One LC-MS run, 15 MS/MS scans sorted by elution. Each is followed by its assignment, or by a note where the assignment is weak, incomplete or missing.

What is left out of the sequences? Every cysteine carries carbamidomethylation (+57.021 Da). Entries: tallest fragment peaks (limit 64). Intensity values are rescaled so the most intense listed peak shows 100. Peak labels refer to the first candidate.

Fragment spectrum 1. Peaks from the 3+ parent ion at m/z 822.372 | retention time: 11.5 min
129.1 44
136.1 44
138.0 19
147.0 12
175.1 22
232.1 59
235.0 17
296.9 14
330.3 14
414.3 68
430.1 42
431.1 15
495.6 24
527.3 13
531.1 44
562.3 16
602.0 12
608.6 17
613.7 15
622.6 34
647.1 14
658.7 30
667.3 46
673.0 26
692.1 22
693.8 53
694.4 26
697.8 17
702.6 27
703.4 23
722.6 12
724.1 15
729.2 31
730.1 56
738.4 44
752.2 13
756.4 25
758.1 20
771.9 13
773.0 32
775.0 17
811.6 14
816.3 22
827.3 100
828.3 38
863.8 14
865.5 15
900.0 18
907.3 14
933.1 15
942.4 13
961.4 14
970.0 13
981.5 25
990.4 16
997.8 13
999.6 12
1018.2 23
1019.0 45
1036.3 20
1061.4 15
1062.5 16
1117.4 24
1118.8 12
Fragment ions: 136.1: imm Y, 175.1: y1, 232.1: y2, 414.3: y8²⁺, 430.1: b3, 431.1: b3 M+1, 531.1: y5, 622.6: b11-H2O²⁺, 667.3: b12²⁺, 693.8: b13-H2O²⁺, 702.6: b13²⁺, 730.1: y7, 738.4: b14²⁺, 816.3: precursor-H2O³⁺, 827.3: y8, 828.3: y8 M+1, 907.3: b8-H2O, 970.0: y19²⁺, 990.4: y9, 1018.2: y20²⁺, 1061.4: y10, 1117.4: b21²⁺
Likeliest peptide: EYHPHSSSSSYAAAYPAKPSN(+0.98)GR
Confidence: very strong
Species: Drosophila melanogaster

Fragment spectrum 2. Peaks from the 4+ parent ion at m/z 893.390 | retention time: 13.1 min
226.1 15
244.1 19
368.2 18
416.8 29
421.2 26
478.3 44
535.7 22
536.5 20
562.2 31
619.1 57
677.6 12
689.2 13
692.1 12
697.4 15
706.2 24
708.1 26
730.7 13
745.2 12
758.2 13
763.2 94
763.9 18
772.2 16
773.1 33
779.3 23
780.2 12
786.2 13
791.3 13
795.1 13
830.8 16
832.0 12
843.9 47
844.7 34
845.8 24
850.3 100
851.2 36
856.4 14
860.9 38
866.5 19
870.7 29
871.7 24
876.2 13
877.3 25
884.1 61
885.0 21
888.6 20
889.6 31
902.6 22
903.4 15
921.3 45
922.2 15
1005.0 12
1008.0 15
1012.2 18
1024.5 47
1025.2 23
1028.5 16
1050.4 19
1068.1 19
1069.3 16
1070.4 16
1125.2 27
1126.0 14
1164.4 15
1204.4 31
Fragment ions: 421.2: b7²⁺, 478.3: b8²⁺, 535.7: b9²⁺, 562.2: y6, 619.1: y7, 689.2: y8-NH3, 706.2: y8, 745.2: y9-H2O, 763.2: y9, 850.3: y10, 851.2: y10 M+1, 884.1: y19²⁺ or b25³⁺, 921.3: y11, 922.2: y11 M+1, 1024.5: b19²⁺, 1050.4: y12, 1068.1: b20²⁺, 1125.2: b21²⁺, 1164.4: y13, 1204.4: b23²⁺
Likeliest peptide: RRNESVVNN(+0.98)GSSLEM(+15.99)GGNESNSANEASGSGGGSGER
Confidence: strong
Alternatives: RRNESVVN(+0.98)NGSSLEM(+15.99)GGNESNSANEASGSGGGSGER, very weak
Species: Drosophila melanogaster

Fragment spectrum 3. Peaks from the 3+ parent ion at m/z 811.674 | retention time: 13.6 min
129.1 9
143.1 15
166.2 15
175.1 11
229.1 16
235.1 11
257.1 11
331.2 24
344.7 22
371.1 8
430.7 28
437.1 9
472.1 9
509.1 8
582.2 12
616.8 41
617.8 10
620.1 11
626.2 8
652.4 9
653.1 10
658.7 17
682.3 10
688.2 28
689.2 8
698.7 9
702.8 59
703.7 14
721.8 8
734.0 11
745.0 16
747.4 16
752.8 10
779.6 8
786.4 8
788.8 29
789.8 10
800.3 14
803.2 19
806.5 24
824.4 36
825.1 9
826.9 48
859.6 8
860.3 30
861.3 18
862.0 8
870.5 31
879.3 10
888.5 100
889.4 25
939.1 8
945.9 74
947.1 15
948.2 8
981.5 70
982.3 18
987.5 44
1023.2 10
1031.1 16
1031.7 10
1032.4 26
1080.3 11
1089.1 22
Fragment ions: 143.1: b2, 166.2: y2²⁺, 175.1: y1, 229.1: a3, 257.1: b3, 331.2: y2, 344.7: y6²⁺, 371.1: b4, 430.7: y8²⁺, 472.1: b5, 616.8: y11²⁺, 688.2: y6, 689.2: y6 M+1, 702.8: y13²⁺, 788.8: y15²⁺, 803.2: y7, 824.4: y16²⁺, 860.3: y8, 861.3: y8 M+1, 888.5: y18²⁺, 945.9: y19²⁺, 981.5: y20²⁺, 1032.4: y21²⁺, 1089.1: y22²⁺
Likeliest peptide: AANNTADGAAGDGDWADGN(+0.98)GNADRR
Confidence: strong
Species: Drosophila melanogaster

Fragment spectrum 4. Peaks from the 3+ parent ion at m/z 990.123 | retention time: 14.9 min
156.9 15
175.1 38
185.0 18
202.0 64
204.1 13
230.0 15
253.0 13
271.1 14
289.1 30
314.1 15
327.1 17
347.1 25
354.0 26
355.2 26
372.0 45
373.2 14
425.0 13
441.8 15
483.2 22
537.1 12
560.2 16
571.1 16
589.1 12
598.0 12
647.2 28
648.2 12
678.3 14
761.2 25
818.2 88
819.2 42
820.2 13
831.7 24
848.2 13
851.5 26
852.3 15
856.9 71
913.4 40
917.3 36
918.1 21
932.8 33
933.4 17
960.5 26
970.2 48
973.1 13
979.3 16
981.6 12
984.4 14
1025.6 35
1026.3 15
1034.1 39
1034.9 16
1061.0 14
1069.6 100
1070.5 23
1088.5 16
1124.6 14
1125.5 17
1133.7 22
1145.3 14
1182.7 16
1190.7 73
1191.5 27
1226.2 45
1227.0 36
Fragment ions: 175.1: y1, 185.0: b2-NH3, 202.0: b2, 271.1: b3-H2O, 289.1: b3, 347.1: y3, 372.0: b4-H2O, 373.2: b4-H2O M+1, 560.2: y6, 571.1: b6-H2O, 589.1: b6, 647.2: y7, 648.2: y7 M+1, 761.2: y8, 818.2: y9, 819.2: y9 M+1, 856.9: y20²⁺, 913.4: y21²⁺, 917.3: y10, 918.1: y10 M+1, 960.5: b21-H2O²⁺, 970.2: y22²⁺, 984.4: precursor-H2O³⁺, 1026.3: b22²⁺, 1034.1: y23²⁺, 1069.6: y24²⁺, 1088.5: y12, 1124.6: y25-H2O²⁺, 1133.7: y25²⁺, 1190.7: y26²⁺, 1226.2: y27²⁺
Likeliest peptide: SNSTQANQAQLLHN(+0.98)GGGGSGGNVGNSGGVGDR
Confidence: strong

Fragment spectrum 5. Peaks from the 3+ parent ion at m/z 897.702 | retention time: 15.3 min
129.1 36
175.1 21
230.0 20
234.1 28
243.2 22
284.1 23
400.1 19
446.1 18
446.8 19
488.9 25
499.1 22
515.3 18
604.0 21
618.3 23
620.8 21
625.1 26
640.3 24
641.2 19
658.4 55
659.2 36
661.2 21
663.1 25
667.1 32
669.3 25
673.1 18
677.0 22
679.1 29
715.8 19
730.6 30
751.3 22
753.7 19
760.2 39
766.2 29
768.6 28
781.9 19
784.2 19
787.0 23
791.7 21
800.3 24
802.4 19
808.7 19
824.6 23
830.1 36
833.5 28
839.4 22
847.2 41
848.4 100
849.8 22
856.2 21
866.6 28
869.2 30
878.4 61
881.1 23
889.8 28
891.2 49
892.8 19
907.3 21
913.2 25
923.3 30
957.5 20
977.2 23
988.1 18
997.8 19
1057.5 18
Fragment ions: 175.1: y3²⁺, 230.0: b3, 234.1: y2, 488.9: b6, 604.0: b7, 658.4: y6 or y14²⁺, 673.1: b8-H2O, 715.8: y15²⁺, 808.7: b18²⁺, 830.1: y8, 847.2: b10, 866.6: y18²⁺, 988.1: y10
Likeliest peptide: DGGSGDDSVGIGDENPSGSSAATN(+0.98)GHDSK
Confidence: moderate

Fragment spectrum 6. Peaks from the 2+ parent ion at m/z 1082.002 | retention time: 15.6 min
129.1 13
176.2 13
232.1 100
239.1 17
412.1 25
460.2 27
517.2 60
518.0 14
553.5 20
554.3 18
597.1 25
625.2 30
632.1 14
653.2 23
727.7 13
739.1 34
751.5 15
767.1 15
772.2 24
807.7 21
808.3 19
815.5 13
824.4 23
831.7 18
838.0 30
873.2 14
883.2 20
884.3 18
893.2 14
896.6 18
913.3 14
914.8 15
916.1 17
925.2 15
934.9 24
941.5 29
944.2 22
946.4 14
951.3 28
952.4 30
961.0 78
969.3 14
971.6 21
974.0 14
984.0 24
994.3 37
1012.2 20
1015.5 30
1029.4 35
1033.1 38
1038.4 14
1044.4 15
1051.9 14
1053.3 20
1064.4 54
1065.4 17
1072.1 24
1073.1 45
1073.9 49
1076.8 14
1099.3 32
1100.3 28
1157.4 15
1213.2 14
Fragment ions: 232.1: y2, 517.2: y5, 518.0: y5 M+1, 625.2: a6, 632.1: y6, 653.2: b6, 767.1: b7, 824.4: y15²⁺, 883.2: y8, 951.3: b9, 961.0: y18²⁺, 994.3: y9-H2O, 1012.2: y9, 1064.4: b10, 1065.4: b10 M+1, 1073.1: precursor-H2O²⁺, 1073.9: precursor-NH3²⁺, 1099.3: y10
Likeliest peptide: IEGTDHNAIISEHNDLGN(+0.98)GR
Confidence: very strong
Species: Drosophila melanogaster

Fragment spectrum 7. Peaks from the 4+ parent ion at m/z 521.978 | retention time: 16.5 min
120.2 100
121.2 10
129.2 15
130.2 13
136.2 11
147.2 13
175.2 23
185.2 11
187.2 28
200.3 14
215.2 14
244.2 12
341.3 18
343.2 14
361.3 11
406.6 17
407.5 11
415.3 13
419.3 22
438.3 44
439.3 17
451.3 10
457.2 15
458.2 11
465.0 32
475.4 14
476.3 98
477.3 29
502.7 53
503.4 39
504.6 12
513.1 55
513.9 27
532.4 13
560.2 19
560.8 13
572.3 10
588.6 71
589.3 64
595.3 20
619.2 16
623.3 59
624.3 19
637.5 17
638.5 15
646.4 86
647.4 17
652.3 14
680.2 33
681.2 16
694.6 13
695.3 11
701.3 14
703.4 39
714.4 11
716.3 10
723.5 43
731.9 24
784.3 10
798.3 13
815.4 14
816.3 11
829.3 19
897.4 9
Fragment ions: 120.2: imm F, 129.2: a1, 175.2: y1, 343.2: y2-H2O, 361.3: y2, 419.3: b3, 457.2: y3-H2O, 475.4: y3 or b9-NH3²⁺, 476.3: b4, 477.3: b4 M+1, 502.7: y8²⁺, 532.4: y4 or b10-H2O²⁺, 560.2: y9²⁺, 588.6: y10²⁺, 619.2: y5, 623.3: b5, 624.3: b5 M+1, 646.4: y11²⁺, 680.2: b6, 681.2: b6 M+1, 703.4: y12²⁺, 731.9: y13²⁺
Likeliest peptide: RFDGFGNN(+0.98)GDNRDSGNWR
Confidence: moderate
Alternatives: RFDGFGNNGDN(+0.98)RDSGNWR, very weak
Species: Drosophila melanogaster

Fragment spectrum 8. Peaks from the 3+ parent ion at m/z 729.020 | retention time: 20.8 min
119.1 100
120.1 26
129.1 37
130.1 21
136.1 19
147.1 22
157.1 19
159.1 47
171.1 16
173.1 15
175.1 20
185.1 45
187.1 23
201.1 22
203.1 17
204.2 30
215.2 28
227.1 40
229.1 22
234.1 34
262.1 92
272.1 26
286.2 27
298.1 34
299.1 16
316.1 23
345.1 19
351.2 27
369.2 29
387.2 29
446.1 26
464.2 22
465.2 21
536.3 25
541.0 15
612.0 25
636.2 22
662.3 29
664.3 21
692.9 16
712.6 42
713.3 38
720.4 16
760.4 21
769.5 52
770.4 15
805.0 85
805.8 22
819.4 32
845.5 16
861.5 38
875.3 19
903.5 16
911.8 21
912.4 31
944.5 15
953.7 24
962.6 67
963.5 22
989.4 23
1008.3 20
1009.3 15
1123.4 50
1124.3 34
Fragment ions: 129.1: y1-H2O, 147.1: y1, 187.1: y2-NH3, 204.2: y2, 234.1: a2, 262.1: b2, 345.1: b3-H2O, 351.2: y3, 446.1: b4-H2O, 464.2: b4, 536.3: y5, 612.0: y11²⁺, 662.3: y12²⁺, 664.3: y6, 712.6: y13²⁺, 769.5: y14²⁺, 805.0: y15²⁺, 861.5: y16²⁺, 912.4: y17²⁺, 953.7: y18-H2O²⁺, 962.6: y18²⁺, 1008.3: y9, 1009.3: y9 M+1, 1123.4: y10, 1124.3: y10 M+1
Likeliest peptide: TCTTLALTTVDN(+0.98)NDKANFGK
Confidence: weak
Alternatives: TCTTLALTTVDNN(+0.98)DKANFGK, weak
Species: Drosophila melanogaster

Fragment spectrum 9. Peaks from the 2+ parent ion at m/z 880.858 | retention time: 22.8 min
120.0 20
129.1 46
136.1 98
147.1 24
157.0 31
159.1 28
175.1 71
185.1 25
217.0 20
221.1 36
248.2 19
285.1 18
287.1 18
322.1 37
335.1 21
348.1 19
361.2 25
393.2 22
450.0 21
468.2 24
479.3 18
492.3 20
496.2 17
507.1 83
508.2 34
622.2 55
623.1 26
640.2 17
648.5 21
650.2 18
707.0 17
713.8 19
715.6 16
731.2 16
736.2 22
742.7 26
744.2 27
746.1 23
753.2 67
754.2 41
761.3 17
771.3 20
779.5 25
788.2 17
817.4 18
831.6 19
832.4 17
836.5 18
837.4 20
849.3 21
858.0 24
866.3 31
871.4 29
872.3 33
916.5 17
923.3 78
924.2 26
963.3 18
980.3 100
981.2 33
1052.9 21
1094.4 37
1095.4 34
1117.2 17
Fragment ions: 120.0: imm F, 157.0: y1-H2O, 175.1: y1, 221.1: b2, 322.1: y2, 335.1: b3, 393.2: y3, 450.0: b4, 479.3: a5, 507.1: b5 or y4, 622.2: y5, 623.1: y5 M+1, 650.2: b6-NH3, 713.8: y13²⁺, 736.2: y6-NH3, 753.2: y6, 754.2: y6 M+1, 849.3: y7-NH3, 866.3: y7, 923.3: y8, 924.2: y8 M+1, 963.3: y9-NH3, 980.3: y9, 981.2: y9 M+1, 1094.4: y10
Likeliest peptide: YGNN(+0.98)GCNGGLMDNAFR
Confidence: strong

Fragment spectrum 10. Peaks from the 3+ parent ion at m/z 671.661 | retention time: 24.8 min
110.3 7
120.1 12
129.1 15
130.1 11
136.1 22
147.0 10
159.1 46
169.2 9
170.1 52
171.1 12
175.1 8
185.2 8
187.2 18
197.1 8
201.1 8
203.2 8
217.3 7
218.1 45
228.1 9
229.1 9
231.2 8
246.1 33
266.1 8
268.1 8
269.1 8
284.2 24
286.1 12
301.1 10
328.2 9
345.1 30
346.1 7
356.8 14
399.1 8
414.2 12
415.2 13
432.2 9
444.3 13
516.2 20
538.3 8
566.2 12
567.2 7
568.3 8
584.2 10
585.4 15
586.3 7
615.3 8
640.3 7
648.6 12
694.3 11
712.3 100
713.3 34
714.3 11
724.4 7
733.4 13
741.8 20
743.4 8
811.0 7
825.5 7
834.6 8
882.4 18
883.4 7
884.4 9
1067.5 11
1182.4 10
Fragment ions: 129.1: y1-H2O, 147.0: y1, 159.1: imm W, 218.1: a2, 228.1: b2-H2O, 229.1: b2-NH3, 246.1: b2, 284.2: y2, 328.2: b3-NH3, 345.1: b3, 356.8: y6²⁺ or y10³⁺, 414.2: b4-H2O, 415.2: y3, 432.2: b4, 516.2: y4, 566.2: b10²⁺, 615.3: y5, 694.3: y6-H2O, 712.3: y6, 713.3: y6 M+1, 741.8: y13²⁺, 825.5: y7, 882.4: y8, 883.4: y8 M+1, 884.4: y16²⁺, 1067.5: y10, 1182.4: y11
Likeliest peptide: NMVSVWNN(+0.98)GQGIPVTMHK
Confidence: strong
Alternatives: NMVSVWN(+0.98)NGQGIPVTMHK, very weak
Species: Drosophila melanogaster

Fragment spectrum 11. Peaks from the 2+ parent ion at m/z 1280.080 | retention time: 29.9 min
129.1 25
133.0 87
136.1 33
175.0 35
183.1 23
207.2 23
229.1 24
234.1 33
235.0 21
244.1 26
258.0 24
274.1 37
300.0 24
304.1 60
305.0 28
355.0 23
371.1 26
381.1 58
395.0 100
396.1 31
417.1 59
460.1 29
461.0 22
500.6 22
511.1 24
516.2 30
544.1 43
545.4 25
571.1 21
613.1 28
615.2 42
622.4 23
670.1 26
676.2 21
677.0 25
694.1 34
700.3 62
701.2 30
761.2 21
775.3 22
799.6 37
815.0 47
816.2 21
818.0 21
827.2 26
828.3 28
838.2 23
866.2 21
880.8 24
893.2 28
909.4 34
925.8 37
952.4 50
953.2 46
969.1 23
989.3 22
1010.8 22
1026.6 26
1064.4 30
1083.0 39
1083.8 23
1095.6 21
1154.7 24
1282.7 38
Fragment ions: 129.1: y1-H2O, 136.1: imm Y, 234.1: y2, 235.0: b2, 381.1: y3, 395.0: b3, 396.1: b3 M+1, 544.1: y4, 676.2: b6-H2O, 694.1: b6, 700.3: y6, 701.2: y6 M+1, 775.3: b7-H2O, 952.4: y8, 1026.6: y18²⁺, 1083.0: y19²⁺
Likeliest peptide: SFCIGEVDPIISCEHN(+0.98)GVYFSK
Confidence: strong
Species: Drosophila melanogaster

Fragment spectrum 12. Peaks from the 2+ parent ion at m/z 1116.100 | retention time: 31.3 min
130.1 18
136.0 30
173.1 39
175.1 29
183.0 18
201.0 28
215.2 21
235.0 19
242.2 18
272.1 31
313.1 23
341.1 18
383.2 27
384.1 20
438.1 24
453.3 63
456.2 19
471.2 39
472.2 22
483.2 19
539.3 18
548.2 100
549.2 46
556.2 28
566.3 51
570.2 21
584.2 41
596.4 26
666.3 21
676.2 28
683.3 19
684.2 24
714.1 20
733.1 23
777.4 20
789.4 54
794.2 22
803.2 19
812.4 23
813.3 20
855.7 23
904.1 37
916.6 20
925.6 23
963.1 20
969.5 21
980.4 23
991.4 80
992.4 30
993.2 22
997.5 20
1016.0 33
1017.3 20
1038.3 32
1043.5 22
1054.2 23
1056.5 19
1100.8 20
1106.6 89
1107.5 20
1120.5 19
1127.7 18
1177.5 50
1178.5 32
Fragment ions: 136.0: imm Y, 173.1: a2, 175.1: y1, 183.0: b2-H2O, 201.0: b2, 272.1: b3, 383.2: b4-NH3, 453.3: b5-H2O, 471.2: b5, 548.2: y4, 549.2: y4 M+1, 556.2: a6, 566.3: b6-H2O, 584.2: b6, 666.3: b7-NH3, 676.2: y5, 683.3: b7, 789.4: y6, 794.2: b8-H2O, 812.4: b8, 904.1: y7, 916.6: y16²⁺, 925.6: b9, 980.4: y17²⁺, 991.4: y8, 992.4: y8 M+1, 1016.0: y18²⁺, 1106.6: y9, 1177.5: y10, 1178.5: y10 M+1
Likeliest peptide: SIAQALVELEAN(+0.98)SDLKPYLR
Confidence: strong

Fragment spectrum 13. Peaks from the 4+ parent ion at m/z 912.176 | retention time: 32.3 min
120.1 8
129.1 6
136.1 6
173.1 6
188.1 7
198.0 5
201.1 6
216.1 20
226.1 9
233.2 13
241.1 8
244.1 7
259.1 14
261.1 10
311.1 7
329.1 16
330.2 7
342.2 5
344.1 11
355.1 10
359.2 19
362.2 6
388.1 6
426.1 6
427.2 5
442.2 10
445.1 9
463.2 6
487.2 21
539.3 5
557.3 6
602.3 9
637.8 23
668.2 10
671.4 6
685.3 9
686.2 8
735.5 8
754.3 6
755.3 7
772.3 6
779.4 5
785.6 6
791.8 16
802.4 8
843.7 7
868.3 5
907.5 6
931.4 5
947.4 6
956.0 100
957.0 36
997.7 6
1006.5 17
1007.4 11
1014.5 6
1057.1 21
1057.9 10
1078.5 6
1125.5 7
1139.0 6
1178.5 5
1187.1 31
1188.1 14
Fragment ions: 120.1: imm F, 136.1: imm Y, 188.1: a2, 198.0: b2-H2O, 216.1: b2, 311.1: b3-H2O, 329.1: b3, 342.2: y3-NH3, 359.2: y3, 442.2: b4, 487.2: y4, 539.3: b5-H2O, 557.3: b5, 602.3: y5, 637.8: y16³⁺, 668.2: b7-NH3, 685.3: b7, 735.5: y12²⁺, 754.3: b8-H2O, 755.3: b8-NH3, 772.3: b8, 791.8: y20³⁺, 802.4: y7, 931.4: y8, 956.0: y16²⁺, 1006.5: y17²⁺, 1014.5: b10, 1057.1: y18²⁺, 1078.5: y9, 1125.5: b11-H2O, 1139.0: y19²⁺, 1187.1: y20²⁺
Likeliest peptide: NTLLDGASIEEEPYTTPQESEDFFESLDKPSR via the M+1 peak
Confidence: very strong
Species: Drosophila melanogaster

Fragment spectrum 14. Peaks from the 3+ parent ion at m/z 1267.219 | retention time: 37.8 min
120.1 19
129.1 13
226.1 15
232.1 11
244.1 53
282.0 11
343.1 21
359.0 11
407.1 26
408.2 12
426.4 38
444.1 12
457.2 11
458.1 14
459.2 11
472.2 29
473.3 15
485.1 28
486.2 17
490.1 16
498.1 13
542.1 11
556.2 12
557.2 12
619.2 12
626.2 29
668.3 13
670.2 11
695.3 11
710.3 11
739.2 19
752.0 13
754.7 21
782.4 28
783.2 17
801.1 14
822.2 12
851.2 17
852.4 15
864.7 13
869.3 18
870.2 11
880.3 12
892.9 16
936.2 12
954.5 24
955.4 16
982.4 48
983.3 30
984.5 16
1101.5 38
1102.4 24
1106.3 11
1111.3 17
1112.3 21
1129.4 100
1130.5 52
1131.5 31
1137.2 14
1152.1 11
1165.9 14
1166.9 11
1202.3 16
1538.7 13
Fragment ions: 120.1: imm F, 232.1: y2, 343.1: y3-H2O, 472.2: b4, 490.1: y4, 556.2: y9²⁺, 752.0: y6, 954.5: b9-NH3, 955.4: b9-NH3 M+1, 982.4: y8, 983.3: y8 M+1, 1101.5: b19²⁺, 1111.3: y9, 1165.9: b20²⁺
Likeliest peptide: LPNFLSVVTHPFDPETYEDEIDEEETM(+15.99)DEEGR via the M+1 peak
Confidence: moderate
Alternatives: LPN(+0.98)FLSVVTHPFDPETYEDEIDEEETM(+15.99)DEEGR, very weak

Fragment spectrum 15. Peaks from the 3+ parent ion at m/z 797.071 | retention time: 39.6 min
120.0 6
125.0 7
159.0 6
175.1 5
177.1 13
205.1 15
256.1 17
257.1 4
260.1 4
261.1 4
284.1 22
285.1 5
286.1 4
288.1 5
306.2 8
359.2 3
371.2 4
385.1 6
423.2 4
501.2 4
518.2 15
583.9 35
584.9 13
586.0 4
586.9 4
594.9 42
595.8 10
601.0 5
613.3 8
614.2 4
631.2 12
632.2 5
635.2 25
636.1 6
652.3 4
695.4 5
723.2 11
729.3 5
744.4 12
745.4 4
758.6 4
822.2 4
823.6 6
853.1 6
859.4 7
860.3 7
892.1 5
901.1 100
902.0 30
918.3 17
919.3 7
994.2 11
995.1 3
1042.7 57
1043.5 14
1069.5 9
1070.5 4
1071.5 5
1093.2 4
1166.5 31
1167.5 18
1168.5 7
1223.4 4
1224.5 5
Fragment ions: 120.0: imm F, 159.0: imm W, 175.1: y1, 177.1: a2, 205.1: b2, 288.1: b3-H2O, 306.2: b3, 385.1: b4-H2O, 501.2: y4-NH3, 518.2: y4, 583.9: y10²⁺, 613.3: y5-H2O, 631.2: y5, 632.2: y5 M+1, 744.4: y6, 745.4: y6 M+1, 859.4: y7, 901.1: y16²⁺, 994.2: y17²⁺, 1042.7: y18²⁺, 1069.5: y9, 1070.5: y9 M+1, 1093.2: y19²⁺, 1166.5: y20²⁺ or y10, 1223.4: b11
Likeliest peptide: GFTPWPGMIVDPPLDLLSQQR plus a sodium ion in place of a proton (+21.982 Da), site not determined
Confidence: strong
Species: Drosophila melanogaster

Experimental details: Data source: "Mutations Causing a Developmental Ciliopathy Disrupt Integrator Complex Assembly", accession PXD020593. Organisms in this study: Drosophila melanogaster and Homo sapiens. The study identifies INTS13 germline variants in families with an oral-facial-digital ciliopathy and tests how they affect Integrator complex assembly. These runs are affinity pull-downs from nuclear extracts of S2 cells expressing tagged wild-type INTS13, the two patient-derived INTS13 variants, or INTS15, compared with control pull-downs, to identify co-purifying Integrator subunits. Experimental condition: strain: S2. Proteolytic enzyme: trypsin. MS used: Orbitrap Fusion. Fragments were measured at unit resolution, so match them within 0.5 m/z.